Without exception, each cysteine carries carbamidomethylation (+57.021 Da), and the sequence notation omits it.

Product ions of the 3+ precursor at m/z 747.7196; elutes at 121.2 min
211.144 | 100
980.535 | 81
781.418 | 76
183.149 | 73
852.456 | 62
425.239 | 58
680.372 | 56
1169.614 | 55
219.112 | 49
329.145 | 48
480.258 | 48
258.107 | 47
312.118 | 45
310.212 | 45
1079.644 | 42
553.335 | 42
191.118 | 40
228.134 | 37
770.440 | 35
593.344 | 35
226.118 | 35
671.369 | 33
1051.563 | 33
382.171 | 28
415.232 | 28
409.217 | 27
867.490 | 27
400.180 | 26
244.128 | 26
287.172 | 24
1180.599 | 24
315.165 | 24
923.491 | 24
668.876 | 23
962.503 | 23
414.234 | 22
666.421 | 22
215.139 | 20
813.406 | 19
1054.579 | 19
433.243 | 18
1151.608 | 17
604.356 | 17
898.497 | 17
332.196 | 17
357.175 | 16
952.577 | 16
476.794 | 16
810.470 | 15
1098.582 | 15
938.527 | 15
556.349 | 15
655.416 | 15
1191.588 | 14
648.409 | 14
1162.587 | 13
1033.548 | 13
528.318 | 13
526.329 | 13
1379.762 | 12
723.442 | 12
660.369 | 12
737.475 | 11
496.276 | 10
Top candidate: AFLTLTEEGVEAGAATSLAFSR
Est. probability: 0.99
Modified residues: none
Calculated mass: 2240.1325 Da
Intensity explained: 40%
Protein: Plasma protease C1 inhibitor isoform X1 (LOC106609962, A0ABM3F5N5)
Protein's organism: Salmo salar
Precursor neutral mass: 2240.137 Da
Residues whose order the peaks leave open: A1-F2, L5-V10, A12-G13, F20-R22
Fragment annotation:
a2	191.118
b2	219.112
internal AAT-H2O	226.118
internal AAT	244.128
internal EAG	258.107
internal EAGA	329.145
b3	332.196
internal GVEA	357.175
y3	409.217
b4-H2O	415.232
b4	433.243
y4	480.258
b5-H2O	528.318
y5	593.344
y6	680.372
y7	781.418
y8	852.456
y9	923.491
y10-H2O	962.503
y11-H2O	1033.548
y11	1051.563
y12-H2O	1162.587
y12	1180.599

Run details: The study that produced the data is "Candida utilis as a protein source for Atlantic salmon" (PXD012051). The sample material stems from Salmo salar. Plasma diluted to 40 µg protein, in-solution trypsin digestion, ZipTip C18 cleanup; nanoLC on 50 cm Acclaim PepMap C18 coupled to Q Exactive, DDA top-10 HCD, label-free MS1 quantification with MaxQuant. Sample conditions: material: blood plasma. Protease used: trypsin. The mass spectrometer used for acquisition was Q Exactive.